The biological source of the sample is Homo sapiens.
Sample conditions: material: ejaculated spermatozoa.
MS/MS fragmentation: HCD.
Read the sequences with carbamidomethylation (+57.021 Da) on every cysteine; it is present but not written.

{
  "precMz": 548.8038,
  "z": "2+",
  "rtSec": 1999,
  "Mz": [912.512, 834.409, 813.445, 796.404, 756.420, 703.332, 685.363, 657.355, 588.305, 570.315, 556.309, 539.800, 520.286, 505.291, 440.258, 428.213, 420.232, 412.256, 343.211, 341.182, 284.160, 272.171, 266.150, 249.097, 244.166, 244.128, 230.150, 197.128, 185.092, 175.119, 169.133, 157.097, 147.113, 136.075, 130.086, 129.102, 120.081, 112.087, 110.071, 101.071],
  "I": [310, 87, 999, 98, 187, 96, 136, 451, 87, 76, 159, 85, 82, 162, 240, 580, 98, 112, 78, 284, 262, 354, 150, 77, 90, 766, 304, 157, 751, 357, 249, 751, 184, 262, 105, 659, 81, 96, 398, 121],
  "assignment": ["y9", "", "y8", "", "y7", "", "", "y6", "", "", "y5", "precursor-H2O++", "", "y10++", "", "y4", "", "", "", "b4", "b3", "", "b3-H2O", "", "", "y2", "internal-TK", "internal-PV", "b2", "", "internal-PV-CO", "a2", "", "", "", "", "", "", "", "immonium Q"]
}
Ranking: {"SPVGVTKPSPQ": "firm"}
Modified residues: none; Explained intensity: 64%; Protein match: IQ domain-containing protein N (IQCN, Q9H0B3); Order not shown by the fragments: P8-S9, P10-Q11